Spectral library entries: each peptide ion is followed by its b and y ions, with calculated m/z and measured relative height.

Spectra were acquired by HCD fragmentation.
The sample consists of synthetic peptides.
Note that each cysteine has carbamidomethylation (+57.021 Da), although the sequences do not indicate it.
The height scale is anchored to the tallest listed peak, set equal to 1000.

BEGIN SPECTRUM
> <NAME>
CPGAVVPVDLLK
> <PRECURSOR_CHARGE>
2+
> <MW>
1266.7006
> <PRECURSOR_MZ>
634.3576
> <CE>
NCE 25
|idx|Mass|INTENSITY|label|
|:---|:---|:---|:---|
|1|147.1128|135|y1|
|2|258.0907|215|b2|
|3|260.1969|81|y2|
|4|315.1122|341|b3|
|5|373.2809|110|y3|
|6|386.1493|556|b4|
|7|485.2177|399|b5|
|8|488.3079|27|y4|
|9|554.3422|467|y11++|
|10|584.2861|375|b6|
|11|684.4291|1000|y6|
|12|783.4974|901|y7|
|13|882.5659|744|y8|
|14|895.4342|122|b9|
|15|953.6030|196|y9|
|16|1008.5182|80|b10|
|17|1010.6245|567|y10|
|18|1107.6772|42|y11|
|19|1121.6023|100|b11|
END SPECTRUM

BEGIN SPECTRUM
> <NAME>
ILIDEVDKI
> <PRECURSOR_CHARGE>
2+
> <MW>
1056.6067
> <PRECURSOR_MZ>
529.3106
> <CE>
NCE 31
|idx|Mass|INTENSITY|label|
|:---|:---|:---|:---|
|1|132.1019|35|y1|
|2|227.1754|590|b2|
|3|260.1969|162|y2|
|4|340.2595|17|b3|
|5|375.2238|194|y3|
|6|416.2266|17|y7++|
|7|455.2864|17|b4|
|8|472.7686|12|y8++|
|9|474.2922|86|y4|
|10|584.3290|13|b5|
|11|603.3348|165|y5|
|12|718.3618|482|y6|
|13|798.4244|7|b7|
|14|831.4458|1000|y7|
|15|926.5193|22|b8|
|16|944.5299|319|y8|
END SPECTRUM

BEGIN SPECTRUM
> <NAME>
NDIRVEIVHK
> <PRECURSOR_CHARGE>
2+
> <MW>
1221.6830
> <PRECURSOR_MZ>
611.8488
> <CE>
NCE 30
|idx|Mass|INTENSITY|label|
|:---|:---|:---|:---|
|1|147.1128|483|y1|
|2|284.1717|393|y2|
|3|383.2401|47|y3|
|4|470.2665|26|b8++|
|5|496.3242|27|y4|
|6|497.3138|1000|y8++|
|7|538.7960|294|b9++|
|8|727.3734|182|b6|
|9|840.4574|245|b7|
|10|939.5258|879|b8|
|11|1076.5847|195|b9|
END SPECTRUM